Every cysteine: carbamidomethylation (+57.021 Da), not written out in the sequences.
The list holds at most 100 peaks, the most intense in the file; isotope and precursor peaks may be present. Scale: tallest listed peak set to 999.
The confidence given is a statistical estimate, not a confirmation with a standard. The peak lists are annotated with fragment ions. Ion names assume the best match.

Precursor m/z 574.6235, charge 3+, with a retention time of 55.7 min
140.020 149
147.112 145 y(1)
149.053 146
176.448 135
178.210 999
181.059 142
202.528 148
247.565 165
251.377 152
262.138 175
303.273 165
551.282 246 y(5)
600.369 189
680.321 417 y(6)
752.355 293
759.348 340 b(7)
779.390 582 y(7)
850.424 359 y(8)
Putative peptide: TSQAELELAVEEFGAK (prob. 90%)
Elemental formula: C75H120N18O28
Precursor error: -1.9 ppm
Explained intensity: 42%
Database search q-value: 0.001
Source protein: Conserved transmembrane protein (MSMEI_4373, I7G5A6)
Residues: 236-251
Measured neutral mass: 1720.849 Da

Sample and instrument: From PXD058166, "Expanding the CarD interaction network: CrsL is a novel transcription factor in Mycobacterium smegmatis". Organism(s): Mycolicibacterium smegmatis. Sample conditions: material: cells; genotype: wild type (untagged); time: stationary phase (24 h); medium: Middlebrook 7H9 with 0.2% glycerol and 0.05% Tween 80; extract: anti-FLAG immunoprecipitation eluate. Proteolytic enzyme: trypsin. Setup: Orbitrap Fusion Lumos, HCD.